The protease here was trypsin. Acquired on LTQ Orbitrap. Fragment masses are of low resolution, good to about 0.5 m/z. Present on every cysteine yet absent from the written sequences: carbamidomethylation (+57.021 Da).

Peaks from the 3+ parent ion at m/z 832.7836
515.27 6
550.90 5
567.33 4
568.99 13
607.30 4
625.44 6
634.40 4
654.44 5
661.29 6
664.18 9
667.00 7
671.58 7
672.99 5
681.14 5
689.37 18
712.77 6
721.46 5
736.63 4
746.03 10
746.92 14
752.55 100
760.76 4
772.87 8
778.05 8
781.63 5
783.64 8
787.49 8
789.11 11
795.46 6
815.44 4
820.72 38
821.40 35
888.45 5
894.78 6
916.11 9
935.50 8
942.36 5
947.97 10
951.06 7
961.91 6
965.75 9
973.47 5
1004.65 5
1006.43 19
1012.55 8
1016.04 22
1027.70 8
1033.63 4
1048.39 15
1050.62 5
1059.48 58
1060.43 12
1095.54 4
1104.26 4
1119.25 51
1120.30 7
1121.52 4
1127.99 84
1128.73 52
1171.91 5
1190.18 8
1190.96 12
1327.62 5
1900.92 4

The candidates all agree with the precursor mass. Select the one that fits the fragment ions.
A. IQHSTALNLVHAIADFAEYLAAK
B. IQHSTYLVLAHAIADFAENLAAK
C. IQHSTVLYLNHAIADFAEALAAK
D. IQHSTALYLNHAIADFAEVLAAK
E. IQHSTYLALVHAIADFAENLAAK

C; IQHSTVLYLNHAIADFAEALAAK.

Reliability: confident
Peak annotations: 820.72 (y8), 935.50 (y9), 1006.43 (y10), 1190.96 (y12), 1327.62 (y13), 664.18 (y13++), 721.46 (y14++), 778.05 (y15++), 916.11 (y17++), 965.75 (y18++), 1016.04 (y19++), 1059.48 (y20++), 1127.99 (y21++), 752.55 (y21+++), 567.33 (b5), 689.37 (b12++), 746.03 (b13++), 781.63 (b14++), 947.97 (b17++), 1012.55 (b18++), 1048.39 (b19++), 1050.62 (y20-H2O++), 1119.25 (y21-H2O++), 1027.70 (a9)